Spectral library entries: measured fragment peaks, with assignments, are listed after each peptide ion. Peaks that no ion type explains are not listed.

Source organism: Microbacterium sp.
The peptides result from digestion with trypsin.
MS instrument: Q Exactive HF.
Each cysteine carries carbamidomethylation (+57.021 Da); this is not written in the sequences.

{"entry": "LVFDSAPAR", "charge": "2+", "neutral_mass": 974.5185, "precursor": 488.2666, "mz_array": [72.081,86.097,120.081,175.119,185.165,213.160,235.109,263.103,326.184,343.209,414.244,501.278,616.304,763.374,862.447], "intensity_array": [34,63,32,12,100,28,4,4,9,13,5,51,25,74,4], "annotation": ["Imm-V","Imm-L/I","Imm-F","y1","a2","b2","internal FD-CO","internal FD","y3-NH3","y3","y4","y5","y6","y7","y8"]}
Match confidence: confident, 99%